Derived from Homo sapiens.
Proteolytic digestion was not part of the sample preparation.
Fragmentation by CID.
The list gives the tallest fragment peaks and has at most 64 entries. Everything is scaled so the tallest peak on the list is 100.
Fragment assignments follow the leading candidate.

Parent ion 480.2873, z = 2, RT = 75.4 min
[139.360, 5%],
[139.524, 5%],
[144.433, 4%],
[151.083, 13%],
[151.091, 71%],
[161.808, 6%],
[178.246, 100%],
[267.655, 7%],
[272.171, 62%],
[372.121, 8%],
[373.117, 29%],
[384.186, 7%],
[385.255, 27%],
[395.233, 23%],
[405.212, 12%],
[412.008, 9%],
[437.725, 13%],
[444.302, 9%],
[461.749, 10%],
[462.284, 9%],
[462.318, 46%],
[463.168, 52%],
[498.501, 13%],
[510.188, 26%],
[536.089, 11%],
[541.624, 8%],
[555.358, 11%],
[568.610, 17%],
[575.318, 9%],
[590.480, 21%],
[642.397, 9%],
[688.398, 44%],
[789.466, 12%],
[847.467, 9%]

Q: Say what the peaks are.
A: y2 +PR = 272.171, y3 +I = 385.255, y5 +GL = 555.358, y6 +S = 642.397, y7 +F = 789.466, y7++ = 395.233, b4 = 405.212, b6 +GL = 575.318, b7 +I = 688.398

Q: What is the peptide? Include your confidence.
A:
#1 GLFSGLIPR (high)

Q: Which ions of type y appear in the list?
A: y2, y3, y5, y6 and y7.